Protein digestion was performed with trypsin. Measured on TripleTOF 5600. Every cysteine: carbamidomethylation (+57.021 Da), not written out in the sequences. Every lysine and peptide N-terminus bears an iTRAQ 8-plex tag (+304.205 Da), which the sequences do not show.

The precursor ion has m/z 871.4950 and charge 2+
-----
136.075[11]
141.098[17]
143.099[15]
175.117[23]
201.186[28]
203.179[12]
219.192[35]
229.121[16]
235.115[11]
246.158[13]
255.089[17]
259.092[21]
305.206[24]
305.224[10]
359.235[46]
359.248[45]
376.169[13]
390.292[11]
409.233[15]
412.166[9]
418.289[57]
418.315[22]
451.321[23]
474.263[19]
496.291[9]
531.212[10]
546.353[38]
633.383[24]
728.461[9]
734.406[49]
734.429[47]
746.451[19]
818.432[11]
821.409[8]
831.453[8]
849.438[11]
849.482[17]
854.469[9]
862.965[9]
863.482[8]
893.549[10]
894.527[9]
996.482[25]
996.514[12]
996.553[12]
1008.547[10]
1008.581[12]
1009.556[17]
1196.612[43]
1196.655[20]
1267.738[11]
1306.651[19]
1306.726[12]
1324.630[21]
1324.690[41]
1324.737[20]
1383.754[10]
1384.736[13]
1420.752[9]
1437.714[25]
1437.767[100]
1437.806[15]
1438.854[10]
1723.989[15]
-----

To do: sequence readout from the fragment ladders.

The precursor ion (m/z 871.4950, charge 2+) has a neutral mass of 1740.975 Da.

y ions: C-terminus first, starting mass water plus a proton (19.018):
y1 175.117: +156.099 = R
y2 246.158: +71.041 = A
y3 359.235: +113.077 = L/I
y4 474.263: +115.028 = D
y6 734.429: +260.166 = maybe F + L/I; order not shown
y7 849.438: +115.009 = D
y8 996.514: +147.076 = F
y10 1196.612: +200.098 = maybe A + E, or L/I + S, or T + V; order not shown
y11 1324.690: +128.078 = Q
What is left from the last y ion to MH+: 417.29 = L/I with the terminal +304.21

Start at 1.007 (a proton) and follow the b series from the N-terminus:
b1 418.289: +417.282 = L/I with the terminal +304.21
b2 546.353: +128.064 = Q
b3 633.383: +87.030 = S
b5 893.549: +260.166 = maybe F + L/I; order not shown
b6 1008.581: +115.032 = D
b ion 1383.754: +375.173 = a gap that this step does not resolve
From the last b ion to the whole peptide (MH+ - H2O): 340.22 = a gap that this step does not resolve

b 633.383 plus y 996.514 differs from the neutral mass plus two protons by 113.09 = L/I

Reading, N- to C-terminus: LQSLFD[gap 260.166]DLAR (unresolved stretches are given as masses). Read L as L or I.

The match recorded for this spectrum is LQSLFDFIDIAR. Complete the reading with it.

260.166 = FI (calculated 260.152)
Its calculated mass is 1740.972 Da, and the precursor gives 1740.975.

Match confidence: high
Matched peaks: 175.117 (y1), 246.158 (y2), 359.235 (y3), 418.289 (b1), 474.263 (y4), 546.353 (b2), 633.383 (b3), 728.461 (b4-H2O), 734.429 (y6), 849.438 (y7), 862.965 (prec-NH3²⁺), 893.549 (b5), 996.514 (y8), 1008.581 (b6), 1196.612 (y10), 1324.690 (y11), 1383.754 (b9)